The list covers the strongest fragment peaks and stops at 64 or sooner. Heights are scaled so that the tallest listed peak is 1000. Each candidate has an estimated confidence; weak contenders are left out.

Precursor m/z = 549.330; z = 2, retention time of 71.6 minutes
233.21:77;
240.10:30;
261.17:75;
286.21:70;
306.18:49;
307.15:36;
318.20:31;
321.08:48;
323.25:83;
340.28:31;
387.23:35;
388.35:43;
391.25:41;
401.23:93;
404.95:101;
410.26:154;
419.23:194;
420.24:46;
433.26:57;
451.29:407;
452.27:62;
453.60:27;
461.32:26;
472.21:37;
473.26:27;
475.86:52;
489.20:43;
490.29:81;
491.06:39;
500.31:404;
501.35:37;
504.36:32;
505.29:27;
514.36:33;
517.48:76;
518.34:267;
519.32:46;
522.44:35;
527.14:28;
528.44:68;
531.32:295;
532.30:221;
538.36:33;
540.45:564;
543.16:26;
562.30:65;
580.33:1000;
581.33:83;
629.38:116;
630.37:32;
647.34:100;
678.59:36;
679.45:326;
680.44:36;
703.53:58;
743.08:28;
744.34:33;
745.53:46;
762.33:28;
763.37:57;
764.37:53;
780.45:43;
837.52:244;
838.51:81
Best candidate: FLGTVEK[TMTpro] (prob. 99%)
Mods: a TMTpro tag on K7; Molecular formula: C45[13C]7H85N9[15N]2O14; Calculated mass: 1096.6453 Da; Share of listed intensity explained: 68%; Bond coverage: 5 of 6; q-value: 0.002; Protein match: Cold shock domain-containing protein E1 (CSDE1, O75534); Protein positions: 428-434
Ions assigned:
mz,ion
580.33,y2
540.45,precursor-H2O^2
451.29,y1
500.31,b5-H2O
679.45,y3
518.34,b5
837.52,y5
419.23,b4
410.26,y5-H2O^2
629.38,b6-H2O
647.34,b6
401.23,b4-H2O
581.33,y2 isotope
490.29,a5
838.51,y5 isotope
233.21,a2
261.17,b2
452.27,y1 isotope
420.24,b4 isotope
519.32,b5 isotope
780.45,y4
501.35,b5-H2O isotope
680.44,y3 isotope
630.37,b6-H2O isotope
318.20,b3

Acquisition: The sample under study is from Homo sapiens. Conditions of this sample: strain: HEK293; material: streptavidin pulldown of cell lysate; extract: biotinylated proteins (BASU proximity labelling, streptavidin enrichment); mixed conditions: ZIKV sfRNA-BoxB or control RNA motif, Zika virus or mock infection. Enzymatic digestion was performed using trypsin. For these measurements the instrument was Q Exactive HF and fragmentation was done by CID. Expect fragment mass errors of up to 0.5 m/z.